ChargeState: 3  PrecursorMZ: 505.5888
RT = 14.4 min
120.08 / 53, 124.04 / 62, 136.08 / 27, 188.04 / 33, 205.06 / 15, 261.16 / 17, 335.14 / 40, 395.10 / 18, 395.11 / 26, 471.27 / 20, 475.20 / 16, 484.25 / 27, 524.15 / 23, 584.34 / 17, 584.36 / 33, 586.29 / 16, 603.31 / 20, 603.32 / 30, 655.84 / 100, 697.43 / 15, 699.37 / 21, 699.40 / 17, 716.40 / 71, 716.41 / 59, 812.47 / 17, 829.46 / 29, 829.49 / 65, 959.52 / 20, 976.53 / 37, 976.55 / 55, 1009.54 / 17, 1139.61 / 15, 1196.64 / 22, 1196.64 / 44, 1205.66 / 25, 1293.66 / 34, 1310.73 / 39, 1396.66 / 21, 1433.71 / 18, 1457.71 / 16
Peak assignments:
261.16  y2 +KN
603.32  y5 +ERG
716.41  y6 +I
829.49  y7 +L
976.55  y8 +F
1139.61  y9 +Y
1196.64  y10 +G
655.84  y11(2+) +N
1457.71  y12 +M[Oxidation]
205.06  b2 +GM[Oxidation]
586.29  y5-NH3
699.37  y6-NH3
812.47  y7-NH3
959.52  y8-NH3
1293.66  y11-NH3
484.25  p-CH4SO(3+)
335.14  internal NGY
Proposed peptide: GM[Oxidation]NGYFLIERGKN
Confidence: secure, 99%
PTMs: oxidation on M2
Elemental formula: C66H103N19O20S
Monoisotopic mass: 1513.7347 Da
Matched intensity: 47%
Bond coverage: 9 of 12
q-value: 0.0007

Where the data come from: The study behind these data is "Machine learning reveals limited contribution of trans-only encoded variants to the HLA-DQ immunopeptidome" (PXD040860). The sample was prepared from Homo sapiens. Sample details: run type: fraction series; strain: IHW09084; material: HLA-homozygous B lymphoblastoid cells; medium: RPMI with 15% fetal bovine serum and sodium pyruvate; extract: HLA-DQ-bound peptides (SPVL3 antibody affinity eluate); fraction: RP-HPLC fraction 21. No protease digestion was performed before the peptides were measured. Acquired on TripleTOF 5600.